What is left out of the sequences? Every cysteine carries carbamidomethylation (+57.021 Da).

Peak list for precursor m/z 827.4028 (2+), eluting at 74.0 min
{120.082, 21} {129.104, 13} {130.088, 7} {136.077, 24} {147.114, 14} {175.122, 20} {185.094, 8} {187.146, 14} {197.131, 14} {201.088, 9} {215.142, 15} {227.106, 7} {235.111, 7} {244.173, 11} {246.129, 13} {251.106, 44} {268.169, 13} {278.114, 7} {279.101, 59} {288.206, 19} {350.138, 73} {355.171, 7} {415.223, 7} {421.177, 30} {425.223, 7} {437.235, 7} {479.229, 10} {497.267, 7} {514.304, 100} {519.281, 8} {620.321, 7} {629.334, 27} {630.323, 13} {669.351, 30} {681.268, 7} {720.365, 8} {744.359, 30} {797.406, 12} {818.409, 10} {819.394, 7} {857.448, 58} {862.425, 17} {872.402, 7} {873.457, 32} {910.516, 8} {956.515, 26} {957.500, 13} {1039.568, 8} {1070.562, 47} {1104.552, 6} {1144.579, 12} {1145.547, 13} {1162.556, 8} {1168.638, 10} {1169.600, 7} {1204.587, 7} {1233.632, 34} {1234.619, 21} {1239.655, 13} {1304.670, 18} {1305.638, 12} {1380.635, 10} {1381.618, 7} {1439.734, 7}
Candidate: DYAAYNVLDDPELR
Chance of being right: 0.99
Close rivals: none close
Mods: none
Chemical formula: C73H108N18O26
Error: +13.8 ppm
Explained intensity: 54%
Bond coverage: 11 of 13
Protein match: Glutaredoxin-related protein 5, mitochondrial (GLRX5, Q86SX6)
Residues whose order the peaks leave open: D1-Y2, P11-E12
Interpreted peaks: 175.122 is y1; 288.206 is y2; 514.304 is y4; 629.334 is y5; 744.359 is y6; 857.448 is y7; 956.515 is y8; 1070.562 is y9; 1233.632 is y10; 1304.670 is y11; 279.101 is b2; 350.138 is b3; 421.177 is b4; 251.106 is a2; 227.106 is internal-PE; 235.111 is internal-YA; 136.077 is Imm-Y
Probably co-isolated: LTAEAEELKPFFMK, charge 2, m/z 827.44; its peaks: 147.114 is y1; 215.142 is b2; 415.223 is b4; 425.223 is y3; 669.351 is y5; 1239.655 is y10; 1439.734 is y12

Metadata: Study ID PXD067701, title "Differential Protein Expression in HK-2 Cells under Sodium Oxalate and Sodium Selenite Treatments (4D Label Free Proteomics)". The sample was prepared from Homo sapiens. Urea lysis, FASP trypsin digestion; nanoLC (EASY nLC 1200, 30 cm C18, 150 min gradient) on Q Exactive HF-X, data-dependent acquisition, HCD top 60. Sample details: strain: HK-2; material: cells. Cleaved with trypsin. Dissociation method: HCD.